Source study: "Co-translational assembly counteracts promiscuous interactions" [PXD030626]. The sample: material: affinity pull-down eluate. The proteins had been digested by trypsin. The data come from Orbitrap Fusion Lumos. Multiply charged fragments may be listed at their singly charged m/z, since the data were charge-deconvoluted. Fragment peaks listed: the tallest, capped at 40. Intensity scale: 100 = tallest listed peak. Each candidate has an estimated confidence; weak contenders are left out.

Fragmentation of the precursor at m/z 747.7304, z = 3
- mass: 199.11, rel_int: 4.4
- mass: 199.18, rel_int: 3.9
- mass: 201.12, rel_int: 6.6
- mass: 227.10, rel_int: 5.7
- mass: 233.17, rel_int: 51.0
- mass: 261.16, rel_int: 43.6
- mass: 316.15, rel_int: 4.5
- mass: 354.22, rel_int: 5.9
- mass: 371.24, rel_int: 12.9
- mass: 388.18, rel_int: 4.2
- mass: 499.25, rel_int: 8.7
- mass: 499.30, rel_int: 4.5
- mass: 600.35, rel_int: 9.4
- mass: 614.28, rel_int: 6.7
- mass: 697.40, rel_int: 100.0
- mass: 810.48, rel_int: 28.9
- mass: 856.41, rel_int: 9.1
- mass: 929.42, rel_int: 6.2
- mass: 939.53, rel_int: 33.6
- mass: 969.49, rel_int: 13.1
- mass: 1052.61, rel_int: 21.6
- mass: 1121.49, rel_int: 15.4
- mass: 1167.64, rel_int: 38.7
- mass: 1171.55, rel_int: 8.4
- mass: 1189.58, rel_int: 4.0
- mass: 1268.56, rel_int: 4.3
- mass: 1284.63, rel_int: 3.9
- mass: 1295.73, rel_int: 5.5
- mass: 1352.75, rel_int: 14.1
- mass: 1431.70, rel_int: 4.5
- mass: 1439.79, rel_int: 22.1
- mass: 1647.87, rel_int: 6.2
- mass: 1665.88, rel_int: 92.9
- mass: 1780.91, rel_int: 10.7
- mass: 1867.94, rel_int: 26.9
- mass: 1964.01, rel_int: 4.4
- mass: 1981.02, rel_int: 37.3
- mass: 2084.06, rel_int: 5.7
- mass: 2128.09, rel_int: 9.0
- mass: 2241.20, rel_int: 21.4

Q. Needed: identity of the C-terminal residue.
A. That is arginine (R).

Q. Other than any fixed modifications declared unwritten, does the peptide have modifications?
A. No reportable modification.

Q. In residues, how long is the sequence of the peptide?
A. Residue count: 20.

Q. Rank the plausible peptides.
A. LFLSDPESGKDIELPTQPVR, very strong, 99%

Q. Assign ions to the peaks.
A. 697.40 (y6) | 1665.88 (y15) | 233.17 (a2) | 261.16 (b2) | 1167.64 (y10) | 1981.02 (y18) | 939.53 (y8) | 810.48 (y7) | 1867.94 (y17) | 1439.79 (y13) | 1052.61 (y9) | 1352.75 (y12) | 371.24 (y3) | 1780.91 (y16) | 600.35 (y5) | 2128.09 (y19) | 499.25 (int PESGK) | 614.28 (int PESGKD) | 201.12 (int LS) | 1647.87 (y15-H2O) | 354.22 (y3-NH3) | 227.10 (int PE) | 1295.73 (y11) | 1431.70 (b13) | 499.30 (y4) | 316.15 (int LSD) | 1964.01 (y18-NH3) | 199.11 (int PT) | 388.18 (int SGKD) | 1189.58 (b11)

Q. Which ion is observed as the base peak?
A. m/z 697.40 represents y6, namely the last 6 residues (PTQPVR), charge 1+.

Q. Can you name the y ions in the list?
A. y3, y4, y5, y6, y7, y8, y9, y10, y11, y12, y13, y15, y16, y17, y18 and y19.

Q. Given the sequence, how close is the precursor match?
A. Calc. m/z 747.7302, error +0.2 ppm.

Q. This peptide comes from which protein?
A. Ubiquitin-binding protein CUE5 (CUE5, Q08412), residues 136 to 155.